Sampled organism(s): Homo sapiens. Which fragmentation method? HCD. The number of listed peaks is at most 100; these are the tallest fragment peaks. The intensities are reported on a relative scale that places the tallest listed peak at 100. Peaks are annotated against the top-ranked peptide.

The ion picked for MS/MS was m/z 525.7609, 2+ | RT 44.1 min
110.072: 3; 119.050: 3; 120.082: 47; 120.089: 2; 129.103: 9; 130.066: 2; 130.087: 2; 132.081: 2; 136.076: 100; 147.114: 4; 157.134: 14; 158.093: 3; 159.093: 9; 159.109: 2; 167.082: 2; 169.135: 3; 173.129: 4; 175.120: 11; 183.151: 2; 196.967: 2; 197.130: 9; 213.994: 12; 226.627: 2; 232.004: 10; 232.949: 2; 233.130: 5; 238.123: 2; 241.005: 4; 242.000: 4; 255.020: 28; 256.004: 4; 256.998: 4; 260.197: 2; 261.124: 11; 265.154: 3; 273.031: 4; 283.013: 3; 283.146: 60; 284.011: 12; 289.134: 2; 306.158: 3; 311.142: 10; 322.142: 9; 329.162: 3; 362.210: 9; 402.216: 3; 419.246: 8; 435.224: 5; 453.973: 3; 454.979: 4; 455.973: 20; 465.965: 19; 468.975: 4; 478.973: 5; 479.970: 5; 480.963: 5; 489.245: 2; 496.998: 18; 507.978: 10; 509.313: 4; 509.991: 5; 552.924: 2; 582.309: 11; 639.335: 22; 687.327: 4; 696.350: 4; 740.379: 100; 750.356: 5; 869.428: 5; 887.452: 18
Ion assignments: y1 (175.120) | y2 (306.158) | y3 (419.246) | y4 (582.309) | y5 (639.335) | y6 (740.379) | y7 (887.452) | b2 (311.142) | y1-NH3 (158.093) | y2-NH3 (289.134) | y3-NH3 (402.216) | y7-H2O (869.428) | y7-H2O^2 (435.224) | a2 (283.146) | internal TGY (322.142) | immonium F (120.082) | immonium Y (136.076)
Sequences that fit:
1. YFTGYLMR (secure)
Mods: none; Monoisotopic mass: 1049.5004 Da; Error: +6.5 ppm; Share of listed intensity explained: 57%; Source protein: Beta-1,3-galactosyltransferase 2 (B3GALT2, O43825); Position in protein: 277-284; Protein's organism: Homo sapiens; Residues whose order the peaks leave open: none